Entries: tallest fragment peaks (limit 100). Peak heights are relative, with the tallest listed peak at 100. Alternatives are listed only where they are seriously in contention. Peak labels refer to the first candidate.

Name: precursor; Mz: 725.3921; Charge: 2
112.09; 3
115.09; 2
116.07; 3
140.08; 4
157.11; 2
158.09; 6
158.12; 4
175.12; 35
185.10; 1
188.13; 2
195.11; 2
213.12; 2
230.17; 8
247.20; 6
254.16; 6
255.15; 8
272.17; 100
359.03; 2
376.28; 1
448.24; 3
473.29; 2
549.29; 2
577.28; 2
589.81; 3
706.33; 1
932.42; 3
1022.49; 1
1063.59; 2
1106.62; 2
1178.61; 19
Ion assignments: 175.12: y1; 272.17: y2; 448.24: b1; 577.28: b2; 706.33: b3; 1063.59: b4; 1178.61: b5; 589.81: b5++; 157.11: y1-H2O; 158.09: y1-NH3; 254.16: y2-H2O; 255.15: y2-NH3; 549.29: a2; 473.29: K[TMT6plex]D internal; 112.09: R-NH3 immonium; 230.17: tag ion
ID: [TMT6plex]-W[Dioxidation]EEK[TMT6plex]DPR
Posterior probability: 0.90
Mods: a TMT 6/10/11-plex tag on the N-terminus, dioxidation on W1 and a TMT 6/10/11-plex tag on K4 | Calculated monoisotopic mass: 1448.7665 Da | Error: +2.1 ppm | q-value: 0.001 | Protein match: NADH dehydrogenase [ubiquinone] 1 alpha subcomplex subunit 8 (Ndufa8, Q9DCJ5) | Protein positions: 48-54 | Protein's organism: Mus musculus | Precursor neutral mass: 1448.770 Da | Order taken from the database: none

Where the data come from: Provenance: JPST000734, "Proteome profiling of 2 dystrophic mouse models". The biological material was derived from Mus musculus. Protease for the digest: trypsin. Run on Q Exactive, fragmented with HCD.